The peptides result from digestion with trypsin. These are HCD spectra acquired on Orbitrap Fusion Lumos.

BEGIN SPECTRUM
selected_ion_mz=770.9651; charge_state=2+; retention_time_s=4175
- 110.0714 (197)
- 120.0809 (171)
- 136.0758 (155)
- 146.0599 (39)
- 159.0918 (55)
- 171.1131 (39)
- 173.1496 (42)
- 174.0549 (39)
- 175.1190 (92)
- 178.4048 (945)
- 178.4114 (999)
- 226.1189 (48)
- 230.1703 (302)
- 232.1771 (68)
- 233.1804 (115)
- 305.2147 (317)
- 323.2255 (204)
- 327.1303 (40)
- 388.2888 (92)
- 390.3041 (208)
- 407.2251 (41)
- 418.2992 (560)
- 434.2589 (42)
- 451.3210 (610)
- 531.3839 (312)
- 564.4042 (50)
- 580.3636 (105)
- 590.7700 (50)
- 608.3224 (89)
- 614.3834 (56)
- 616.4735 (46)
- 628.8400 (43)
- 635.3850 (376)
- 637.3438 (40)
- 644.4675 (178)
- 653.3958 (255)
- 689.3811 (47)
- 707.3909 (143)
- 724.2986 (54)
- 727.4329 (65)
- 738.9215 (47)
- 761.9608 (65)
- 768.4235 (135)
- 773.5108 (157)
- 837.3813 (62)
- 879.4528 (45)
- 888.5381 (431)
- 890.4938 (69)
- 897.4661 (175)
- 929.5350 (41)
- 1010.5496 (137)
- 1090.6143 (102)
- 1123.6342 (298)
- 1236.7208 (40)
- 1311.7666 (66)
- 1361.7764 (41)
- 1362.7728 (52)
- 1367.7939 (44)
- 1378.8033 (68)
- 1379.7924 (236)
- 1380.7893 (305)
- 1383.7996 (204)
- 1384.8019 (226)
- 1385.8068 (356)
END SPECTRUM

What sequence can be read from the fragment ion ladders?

Neutral precursor mass: 1539.916 Da, from m/z 770.9651 at charge 2+.

y ions in order from the C-terminus, measured from water plus a proton (19.018):
y1 451.3210: +432.3032 = K(+304.21)
y 653.3958: +202.0748 = a gap that fits A + M, or D + S (order open)
y 768.4235: +115.0277 = D
y 897.4661: +129.0426 = E
y 1010.5496: +113.0835 = L/I
y 1123.6342: +113.0846 = L/I
Interval from the last y ion to the full peptide (MH+): 417.29 = L/I with the terminal +304.21

b ladder (N-terminus first), start = proton (1.007):
b1 418.2992: +417.2919 = L/I with the terminal +304.21
b2 531.3839: +113.0847 = L/I
b3 644.4675: +113.0836 = L/I
b4 773.5108: +129.0433 = E
b5 888.5381: +115.0273 = D
b 1090.6143: +202.0762 = a gap that fits A + M, or D + S, or T + T (order open)
From the final b ion to the whole peptide (MH+ minus water): 432.30 = K(+304.21)

Together the steps give [TMTpro]-LLLED<202.0762>K[TMTpro], with each open stretch written as its mass. L = Leu or Ile.

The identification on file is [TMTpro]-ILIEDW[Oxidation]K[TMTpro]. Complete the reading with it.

Gap 202.0762 -> W[Oxidation] (202.074)
Its calculated mass is 1539.916 Da, and the precursor gives 1539.916.

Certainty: 90%
Peak identities: imm. W 159.0918, cleaved tag 305.2147, a1 390.3041, b1 418.2992, y1 451.3210, b2 531.3839, a3 616.4735, y2-H2O 635.3850, b3 644.4675, y2 653.3958, p-H2O²⁺ 761.9608, y3 768.4235, b4 773.5108, y4-H2O 879.4528, b5 888.5381, y4 897.4661, y5 1010.5496, b6 1090.6143, y6 1123.6342